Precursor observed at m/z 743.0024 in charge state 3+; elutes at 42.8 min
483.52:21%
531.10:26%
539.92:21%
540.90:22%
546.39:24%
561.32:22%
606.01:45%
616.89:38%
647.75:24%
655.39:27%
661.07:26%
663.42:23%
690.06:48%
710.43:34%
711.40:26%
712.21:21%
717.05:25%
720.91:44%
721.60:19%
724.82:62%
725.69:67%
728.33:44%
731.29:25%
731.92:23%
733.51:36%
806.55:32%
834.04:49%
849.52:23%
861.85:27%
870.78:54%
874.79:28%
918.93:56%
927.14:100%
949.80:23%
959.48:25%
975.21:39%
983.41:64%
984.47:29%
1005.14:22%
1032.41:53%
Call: YAGNVGTADNWGC(+57.02)NMQIIDK
Probability: 55%
Precursor neutral mass: 2225.985 Da
Annotation:
539.92,y9++
690.06,y11++
1032.41,y19++
663.42,b7+
849.52,b9+
806.55,b15++
870.78,b16++
927.14,b17++
983.41,b18++
731.92,b14-H2O++

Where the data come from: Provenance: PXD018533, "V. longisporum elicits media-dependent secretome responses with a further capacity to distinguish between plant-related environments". The origin of the sample is Verticillium longisporum. The sample: strain: Vl43; material: culture supernatant (exoproteome); medium: simulated xylem medium; time: 4 days in test medium after 4 days pre-culture. Digestion: trypsin. Acquisition: CID on LTQ Orbitrap Velos. Fragment m/z values are accurate only to about 0.5.